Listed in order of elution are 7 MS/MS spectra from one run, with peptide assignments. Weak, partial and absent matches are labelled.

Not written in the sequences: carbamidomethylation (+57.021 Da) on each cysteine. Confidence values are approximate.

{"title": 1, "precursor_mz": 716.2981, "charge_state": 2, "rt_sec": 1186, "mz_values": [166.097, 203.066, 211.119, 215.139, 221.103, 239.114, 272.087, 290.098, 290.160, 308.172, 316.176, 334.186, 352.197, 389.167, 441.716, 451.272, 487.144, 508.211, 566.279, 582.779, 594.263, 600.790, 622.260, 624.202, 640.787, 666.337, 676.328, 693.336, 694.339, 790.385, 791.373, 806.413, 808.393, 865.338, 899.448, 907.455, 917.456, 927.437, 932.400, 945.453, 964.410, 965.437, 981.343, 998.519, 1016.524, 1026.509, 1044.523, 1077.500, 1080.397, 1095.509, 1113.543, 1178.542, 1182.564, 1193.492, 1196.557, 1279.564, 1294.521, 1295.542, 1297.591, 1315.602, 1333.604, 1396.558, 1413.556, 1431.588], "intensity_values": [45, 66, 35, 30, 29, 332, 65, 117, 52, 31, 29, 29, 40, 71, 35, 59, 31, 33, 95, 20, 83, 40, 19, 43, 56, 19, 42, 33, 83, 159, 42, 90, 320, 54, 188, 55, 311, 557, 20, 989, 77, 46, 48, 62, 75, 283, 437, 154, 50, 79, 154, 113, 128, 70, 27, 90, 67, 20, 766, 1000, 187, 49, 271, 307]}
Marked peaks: y4 at 487.144, y5 at 624.202, y8 at 981.343, y9 at 1080.397, y10 at 1193.492, y11 at 1294.521, b2 at 239.114, b3 at 352.197, b4 at 451.272, b7 at 808.393, b8 at 945.453, b9 at 1044.523, b10(2+) at 566.279, y2-98 at 203.066, y3-98 at 290.098, y4-98 at 389.167, y10-98 at 1095.509, y11-98 at 1196.557, b2-18 at 221.103, b3-18 at 334.186, b7-18 at 790.385, b7-17 at 791.373, b8-18 at 927.437, b9-18 at 1026.509, b10-18 at 1113.543, b11-98(2+) at 600.790, a2 at 211.119, a8 at 917.456, a9 at 1016.524, p at 1431.588, int TL at 215.139
Assignment: HTLVNENHVSS[Phospho]D (confidence 0.90) or HTLVNENHVS[Phospho]SD (confidence 0.05)

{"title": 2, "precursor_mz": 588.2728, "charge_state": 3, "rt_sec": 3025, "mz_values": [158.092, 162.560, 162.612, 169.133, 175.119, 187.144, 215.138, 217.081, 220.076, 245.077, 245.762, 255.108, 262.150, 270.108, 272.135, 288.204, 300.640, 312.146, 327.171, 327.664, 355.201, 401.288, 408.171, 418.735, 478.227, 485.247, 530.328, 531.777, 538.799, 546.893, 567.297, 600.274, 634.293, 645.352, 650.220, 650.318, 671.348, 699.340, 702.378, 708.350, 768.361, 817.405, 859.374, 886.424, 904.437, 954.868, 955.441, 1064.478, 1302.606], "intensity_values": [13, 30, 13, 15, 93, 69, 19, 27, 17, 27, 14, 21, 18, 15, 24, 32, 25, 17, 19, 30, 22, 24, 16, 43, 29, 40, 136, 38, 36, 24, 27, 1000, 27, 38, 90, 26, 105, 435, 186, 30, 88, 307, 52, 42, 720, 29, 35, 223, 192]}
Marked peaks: y1 at 175.119, y2 at 288.204, y3 at 401.288, y4 at 530.328, y5 at 645.352, y6 at 702.378, y7 at 817.405, y8 at 904.437, b2 at 272.135, b4 at 485.247, b5 at 600.274, b5(2+) at 300.640, b6 at 699.340, b7 at 859.374, y1-17 at 158.092, y8-18 at 886.424, b2-17 at 255.108, a6 at 671.348, int DE-28 at 217.081, int DE at 245.077
Assignment: DRVNDVCSN[Deamidated]GDELIR (confidence 0.99)

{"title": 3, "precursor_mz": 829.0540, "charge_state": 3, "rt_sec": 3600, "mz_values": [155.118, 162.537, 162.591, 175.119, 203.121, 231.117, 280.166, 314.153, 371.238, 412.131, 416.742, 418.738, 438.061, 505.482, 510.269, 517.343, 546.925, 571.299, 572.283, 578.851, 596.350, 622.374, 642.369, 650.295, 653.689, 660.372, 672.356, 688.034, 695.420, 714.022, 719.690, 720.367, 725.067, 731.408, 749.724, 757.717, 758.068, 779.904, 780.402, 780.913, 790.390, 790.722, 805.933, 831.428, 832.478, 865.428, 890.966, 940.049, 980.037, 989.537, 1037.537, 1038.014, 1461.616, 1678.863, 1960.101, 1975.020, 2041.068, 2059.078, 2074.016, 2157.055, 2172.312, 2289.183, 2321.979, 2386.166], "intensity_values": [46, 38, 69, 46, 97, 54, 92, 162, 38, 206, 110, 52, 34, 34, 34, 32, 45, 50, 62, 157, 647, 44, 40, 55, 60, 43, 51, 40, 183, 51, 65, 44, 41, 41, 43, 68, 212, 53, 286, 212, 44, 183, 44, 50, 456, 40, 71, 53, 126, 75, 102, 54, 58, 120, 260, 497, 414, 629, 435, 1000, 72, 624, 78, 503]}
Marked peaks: y1 at 175.119, y3 at 371.238, y5 at 596.350, y6 at 695.420, y7 at 832.478, y7(2+) at 416.742, y10(2+) at 578.851, y11(2+) at 622.374, y18 at 2074.016, b2 at 231.117, b3 at 412.131, y15-98 at 1678.863, y19-98 at 2157.055, b3-98 at 314.153, b5-98 at 510.269, a2 at 203.121, int PVTS[Phospho]GK at 650.295
Assignment: VMT[Phospho]PVTS[Phospho]GKT[Phospho]SPVKHVPQPVR (confidence 0.35) or VMT[Phospho]PVTS[Phospho]GKTS[Phospho]PVKHVPQPVR (confidence 0.15) or VMT[Phospho]PVT[Phospho]S[Phospho]GKTSPVKHVPQPVR (confidence 0.15) or VMT[Phospho]PVT[Phospho]SGKT[Phospho]SPVKHVPQPVR (confidence 0.10)

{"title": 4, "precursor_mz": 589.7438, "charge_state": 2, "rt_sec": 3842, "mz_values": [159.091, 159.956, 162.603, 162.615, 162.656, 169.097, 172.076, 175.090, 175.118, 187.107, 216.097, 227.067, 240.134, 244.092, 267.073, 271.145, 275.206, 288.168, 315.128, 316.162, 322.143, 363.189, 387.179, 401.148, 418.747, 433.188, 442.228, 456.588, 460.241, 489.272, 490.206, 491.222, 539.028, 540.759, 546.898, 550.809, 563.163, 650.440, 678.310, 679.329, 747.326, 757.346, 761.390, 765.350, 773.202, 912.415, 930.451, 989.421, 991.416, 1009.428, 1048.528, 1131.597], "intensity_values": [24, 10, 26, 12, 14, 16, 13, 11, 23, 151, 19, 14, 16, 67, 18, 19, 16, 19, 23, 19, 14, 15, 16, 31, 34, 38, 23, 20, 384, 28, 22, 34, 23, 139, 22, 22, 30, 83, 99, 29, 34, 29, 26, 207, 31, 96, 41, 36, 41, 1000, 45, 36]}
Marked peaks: y3 at 363.189, y4 at 460.241, y6 at 678.310, y7 at 765.350, y8 at 912.415, b2 at 267.073, y4-18 at 442.228, y7-18 at 747.326, y9-98(2+) at 491.222, b2-98 at 169.097, b3-98 at 316.162, p-98(2+) at 540.759, int FSS at 322.143
Assignment: VS[Phospho]FSSMPSEK (confidence 0.99)

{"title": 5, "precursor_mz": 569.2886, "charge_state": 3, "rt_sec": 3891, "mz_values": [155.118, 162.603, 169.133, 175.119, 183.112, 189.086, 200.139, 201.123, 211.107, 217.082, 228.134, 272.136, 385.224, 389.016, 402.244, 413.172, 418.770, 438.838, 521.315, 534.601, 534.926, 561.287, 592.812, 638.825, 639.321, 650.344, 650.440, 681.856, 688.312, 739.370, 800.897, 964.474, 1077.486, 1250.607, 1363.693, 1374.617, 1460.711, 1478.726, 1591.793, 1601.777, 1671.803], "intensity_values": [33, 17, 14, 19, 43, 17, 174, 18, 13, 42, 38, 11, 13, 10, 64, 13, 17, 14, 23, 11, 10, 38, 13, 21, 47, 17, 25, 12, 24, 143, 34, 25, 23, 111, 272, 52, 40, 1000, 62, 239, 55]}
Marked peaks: y1 at 175.119, y3 at 402.244, y9(2+) at 561.287, y10 at 1250.607, y11 at 1363.693, y12 at 1478.726, y13 at 1591.793, b2 at 228.134, y2-17 at 272.136, y12-18 at 1460.711, b2-17 at 211.107, a2 at 200.139, int TN[Deamidated]-28 at 189.086, int TN[Deamidated] at 217.082
Assignment: NLDIERPSYTN[Deamidated]LNR (confidence 0.65) or N[Deamidated]LDIERPSYTNLNR (confidence 0.15)

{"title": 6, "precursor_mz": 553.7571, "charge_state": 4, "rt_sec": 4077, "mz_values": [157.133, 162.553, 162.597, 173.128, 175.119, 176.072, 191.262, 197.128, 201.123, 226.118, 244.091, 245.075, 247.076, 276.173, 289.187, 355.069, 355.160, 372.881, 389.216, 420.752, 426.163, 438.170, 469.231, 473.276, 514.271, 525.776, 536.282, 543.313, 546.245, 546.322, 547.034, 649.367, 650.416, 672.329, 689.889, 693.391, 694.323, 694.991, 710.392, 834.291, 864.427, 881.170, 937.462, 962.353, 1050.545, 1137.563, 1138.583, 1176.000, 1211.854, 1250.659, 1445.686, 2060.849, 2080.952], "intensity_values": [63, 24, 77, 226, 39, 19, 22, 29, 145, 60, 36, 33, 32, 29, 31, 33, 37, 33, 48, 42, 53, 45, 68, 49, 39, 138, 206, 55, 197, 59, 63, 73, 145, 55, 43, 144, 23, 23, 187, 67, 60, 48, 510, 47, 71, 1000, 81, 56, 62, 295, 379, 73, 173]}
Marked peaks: y3 at 289.187, y5 at 546.322, y6 at 693.391, y8 at 937.462, y8(2+) at 469.231, y9 at 1050.545, y9(2+) at 525.776, y10 at 1137.563, y11 at 1250.659, y18 at 2080.952, y18(3+) at 694.323, b2 at 247.076, b7 at 834.291, b8 at 962.353, y2-17 at 201.123, int DQ at 244.091, int DE at 245.075
Assignment: MDKN[Deamidated]NDDQISLDEFKEAAK (confidence 0.50) or MDKNN[Deamidated]DDQISLDEFKEAAK (confidence 0.45)

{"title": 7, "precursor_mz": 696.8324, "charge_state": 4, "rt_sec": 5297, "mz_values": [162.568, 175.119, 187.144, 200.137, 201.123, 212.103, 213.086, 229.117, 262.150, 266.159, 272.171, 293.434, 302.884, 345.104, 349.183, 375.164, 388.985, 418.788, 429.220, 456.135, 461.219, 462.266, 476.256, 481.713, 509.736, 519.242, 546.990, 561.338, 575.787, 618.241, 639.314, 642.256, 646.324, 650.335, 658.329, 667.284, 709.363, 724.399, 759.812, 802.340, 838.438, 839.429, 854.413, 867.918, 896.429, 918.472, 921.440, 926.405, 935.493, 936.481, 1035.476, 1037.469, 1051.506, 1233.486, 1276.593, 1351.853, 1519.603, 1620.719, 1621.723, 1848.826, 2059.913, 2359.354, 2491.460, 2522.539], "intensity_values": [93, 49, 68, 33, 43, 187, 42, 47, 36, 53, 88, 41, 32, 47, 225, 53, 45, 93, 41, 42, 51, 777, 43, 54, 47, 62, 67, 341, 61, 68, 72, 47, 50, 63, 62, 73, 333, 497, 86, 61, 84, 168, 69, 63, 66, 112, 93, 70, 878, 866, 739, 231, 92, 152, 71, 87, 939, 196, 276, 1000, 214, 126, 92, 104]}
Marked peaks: y1 at 175.119, y2 at 262.150, y3 at 349.183, y4 at 462.266, y5 at 561.338, y6 at 724.399, y7 at 839.429, y8 at 936.481, y9 at 1051.506, b2 at 266.159, b6 at 709.363, b8 at 921.440, b8(2+) at 461.219, b9 at 1035.476, b15 at 1620.719, b17 at 1848.826, y8-18 at 918.472, b9-17(2+) at 509.736, b12-18(2+) at 658.329, int LS at 201.123, int NP at 212.103, int PD at 213.086, int DL at 229.117, int GGDD at 345.104, b15 13C at 1621.723
Assignment: HKTDLNPDNLQGGDDLDPN[Deamidated]YVLSSR (confidence 0.95)

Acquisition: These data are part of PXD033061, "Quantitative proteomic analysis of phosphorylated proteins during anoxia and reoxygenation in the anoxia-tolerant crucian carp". The analysed material came from Carassius carassius. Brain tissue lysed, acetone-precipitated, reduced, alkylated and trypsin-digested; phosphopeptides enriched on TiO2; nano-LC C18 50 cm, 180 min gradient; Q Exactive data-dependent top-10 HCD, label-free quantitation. Recorded for this sample: material: brain; extract: phosphopeptides (TiO2 enrichment). The digest was prepared with trypsin. The instrument used was Q Exactive.